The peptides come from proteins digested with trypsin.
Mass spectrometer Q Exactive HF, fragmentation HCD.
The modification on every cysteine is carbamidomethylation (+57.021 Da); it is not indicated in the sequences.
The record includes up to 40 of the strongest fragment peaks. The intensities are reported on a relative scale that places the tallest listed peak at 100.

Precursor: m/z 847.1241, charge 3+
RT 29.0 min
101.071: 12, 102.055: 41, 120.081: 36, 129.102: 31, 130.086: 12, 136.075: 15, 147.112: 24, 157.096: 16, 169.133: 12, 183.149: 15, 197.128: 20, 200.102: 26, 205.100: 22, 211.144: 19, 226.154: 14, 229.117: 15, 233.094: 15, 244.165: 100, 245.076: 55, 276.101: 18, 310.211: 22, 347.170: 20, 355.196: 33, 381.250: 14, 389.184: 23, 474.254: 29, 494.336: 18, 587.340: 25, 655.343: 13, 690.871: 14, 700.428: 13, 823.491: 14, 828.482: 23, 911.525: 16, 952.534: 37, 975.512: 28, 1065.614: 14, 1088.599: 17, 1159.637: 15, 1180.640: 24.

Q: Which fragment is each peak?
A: [(147.112, "y1"), (244.165, "y2"), (474.254, "y4"), (587.340, "y5"), (700.428, "y6"), (828.482, "y7"), (975.512, "y8"), (1088.599, "y9"), (1159.637, "y10"), (211.144, "b2"), (310.211, "b3"), (494.336, "b5"), (823.491, "b8"), (952.534, "b9"), (1065.614, "b10"), (1180.640, "b11"), (129.102, "y1-H2O"), (130.086, "y1-NH3"), (226.154, "y2-H2O"), (355.196, "y3-H2O"), (229.117, "y4-NH3(2+)"), (183.149, "a2"), (169.133, "internal PV-CO"), (197.128, "internal PV"), (245.076, "internal DE"), (276.101, "internal M[Oxidation]Q"), (381.250, "internal PVLA"), (389.184, "internal LM[Oxidation]Q"), (101.071, "immonium Q"), (102.055, "immonium E")]

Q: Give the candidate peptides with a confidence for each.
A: LPVLATLDELDEAALM[Oxidation]QILTEPK
Probability: 98%

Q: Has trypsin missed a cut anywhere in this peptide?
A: No, none.

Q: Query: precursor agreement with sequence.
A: The calculated m/z comes out at 847.1240, for an error of +0.1 ppm.